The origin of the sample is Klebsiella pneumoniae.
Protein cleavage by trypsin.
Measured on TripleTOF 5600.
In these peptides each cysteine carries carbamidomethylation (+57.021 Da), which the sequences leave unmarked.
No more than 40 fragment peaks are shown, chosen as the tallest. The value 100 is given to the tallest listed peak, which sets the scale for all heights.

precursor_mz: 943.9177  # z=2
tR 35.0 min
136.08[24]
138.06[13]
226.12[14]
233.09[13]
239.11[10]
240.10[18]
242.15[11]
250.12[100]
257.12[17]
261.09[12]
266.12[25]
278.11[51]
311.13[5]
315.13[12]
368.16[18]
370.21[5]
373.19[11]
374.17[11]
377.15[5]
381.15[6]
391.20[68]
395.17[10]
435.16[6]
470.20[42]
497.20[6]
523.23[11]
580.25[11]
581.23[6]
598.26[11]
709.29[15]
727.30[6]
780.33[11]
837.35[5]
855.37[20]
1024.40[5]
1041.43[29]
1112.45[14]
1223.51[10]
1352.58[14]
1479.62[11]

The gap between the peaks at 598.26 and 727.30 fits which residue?
Measured gap 129.04 versus residue mass 129.04: a match to glutamate (E).

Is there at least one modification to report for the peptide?
The answer is no.

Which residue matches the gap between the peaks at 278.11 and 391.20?
gap=113.09; residue=leucine or isoleucine (L/I); residue mass=113.08

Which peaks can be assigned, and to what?
470.20 (y(4)), 598.26 (y(5)), 727.30 (y(6)), 855.37 (y(8)), 1041.43 (y(10)), 1112.45 (y(11)), 278.11 (b(2)), 391.20 (b(3)), 315.13 (y(3)-H2O), 580.25 (y(5)-H2O), 581.23 (y(5)-NH3), 709.29 (y(6)-H2O), 780.33 (y(7)-H2O), 837.35 (y(8)-H2O), 1024.40 (y(10)-NH3), 1223.51 (y(12)-NH3), 1479.62 (y(14)-NH3), 261.09 (b(2)-NH3), 373.19 (b(3)-H2O), 374.17 (b(3)-NH3), 250.12 (a(2)), 242.15 (internal LQ), 257.12 (internal QQ), 266.12 (internal QH), 370.21 (internal LQQ), 381.15 (internal HQD), 395.17 (internal EQH), 523.23 (internal EQHQ), 136.08 (imm(Y))

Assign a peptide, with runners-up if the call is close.
NYLQQQAGEGAEQHQDA (near certain)

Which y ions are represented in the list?
y4, y5, y6, y8, y10 and y11.

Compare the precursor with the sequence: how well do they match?
Error +0.9 ppm vs. calculated m/z 943.9168.

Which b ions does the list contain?
b2 and b3.